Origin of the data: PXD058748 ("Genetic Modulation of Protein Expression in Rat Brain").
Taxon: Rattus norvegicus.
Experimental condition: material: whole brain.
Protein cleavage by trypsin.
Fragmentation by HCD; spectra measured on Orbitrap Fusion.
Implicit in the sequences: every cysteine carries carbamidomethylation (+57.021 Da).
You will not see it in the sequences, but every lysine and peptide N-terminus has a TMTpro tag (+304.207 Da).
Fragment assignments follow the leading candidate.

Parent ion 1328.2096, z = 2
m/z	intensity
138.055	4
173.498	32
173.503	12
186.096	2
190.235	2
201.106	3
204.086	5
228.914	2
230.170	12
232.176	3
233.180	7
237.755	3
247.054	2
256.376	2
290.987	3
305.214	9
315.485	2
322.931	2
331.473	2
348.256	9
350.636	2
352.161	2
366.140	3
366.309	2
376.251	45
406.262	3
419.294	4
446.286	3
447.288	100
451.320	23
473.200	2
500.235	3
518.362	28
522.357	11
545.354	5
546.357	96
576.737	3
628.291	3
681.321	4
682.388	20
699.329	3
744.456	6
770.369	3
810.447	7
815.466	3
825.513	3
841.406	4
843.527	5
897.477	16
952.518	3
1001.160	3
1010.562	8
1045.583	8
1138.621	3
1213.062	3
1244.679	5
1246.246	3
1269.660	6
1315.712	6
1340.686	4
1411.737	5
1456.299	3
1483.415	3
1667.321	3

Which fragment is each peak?
305.214 = intact tag | 348.256 = a1 | 376.251 = b1 | 419.294 = a2 | 447.288 = b2 | 451.320 = y1 | 500.235 = internal-PTVSD | 518.362 = a3 | 522.357 = y2 | 546.357 = b3 | 628.291 = internal-PTVSDQ | 682.388 = y3 | 744.456 = b5 | 810.447 = y4 | 825.513 = b6-H2O | 843.527 = b6 | 897.477 = y5 | 1010.562 = y6 | 1045.583 = b8 | 1138.621 = y7 | 1244.679 = b10 | 1269.660 = y8 | 1315.712 = b11 | 1340.686 = y9 | 1411.737 = y10

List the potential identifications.
  AAVPTVSDQAAAMQLSQCAK (secure, 99%)

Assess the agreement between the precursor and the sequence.
The calculated m/z comes out at 1328.2081, for an error of +1.1 ppm.

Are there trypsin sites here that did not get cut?
None.

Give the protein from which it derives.
Talin 2 (Tln2, D3ZA84), residues 1010 to 1029.

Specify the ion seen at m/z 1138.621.
For m/z 1138.621, the assignment is y7: the last 7 residues (QLSQCAK), charge 1+.